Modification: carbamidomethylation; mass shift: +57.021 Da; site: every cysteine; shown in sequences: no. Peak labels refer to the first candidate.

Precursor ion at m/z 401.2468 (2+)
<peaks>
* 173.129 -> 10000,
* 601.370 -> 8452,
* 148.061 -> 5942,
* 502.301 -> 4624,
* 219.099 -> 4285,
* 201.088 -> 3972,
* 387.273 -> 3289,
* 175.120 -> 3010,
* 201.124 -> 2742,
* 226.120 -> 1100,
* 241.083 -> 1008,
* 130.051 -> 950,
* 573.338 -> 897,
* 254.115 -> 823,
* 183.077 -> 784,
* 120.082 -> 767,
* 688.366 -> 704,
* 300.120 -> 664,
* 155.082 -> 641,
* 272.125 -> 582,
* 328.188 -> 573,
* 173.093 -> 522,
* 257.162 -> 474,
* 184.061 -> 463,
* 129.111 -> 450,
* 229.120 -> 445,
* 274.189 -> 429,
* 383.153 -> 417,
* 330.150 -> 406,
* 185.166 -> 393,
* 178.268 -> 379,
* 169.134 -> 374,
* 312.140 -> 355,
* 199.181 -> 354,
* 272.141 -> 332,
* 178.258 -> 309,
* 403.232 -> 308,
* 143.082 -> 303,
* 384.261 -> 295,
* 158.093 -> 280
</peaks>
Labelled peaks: y1 +R = 175.120, y2 +V = 274.189, y3 +L = 387.273, y4 +D = 502.301, y5 +V = 601.370, b2 +SL = 201.124, y1-NH3 = 158.093, y2-NH3 = 257.162, a2 = 173.129, int(DL) = 229.120, int(LVD) = 328.188
Peptide candidates:
- SLVDLVR 99%
Modifications: none
Mass error: +4.3 ppm
Matched intensity: 54%
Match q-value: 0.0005
Precursor neutral mass: 800.479 Da
Residues whose order the peaks leave open: S1-L2

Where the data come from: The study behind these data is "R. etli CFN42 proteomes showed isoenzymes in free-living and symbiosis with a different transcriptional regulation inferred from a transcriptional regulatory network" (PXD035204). Organism(s): Rhizobium etli CFN 42. Digestion protease: trypsin. Mass spectrometer LTQ, fragmentation HCD.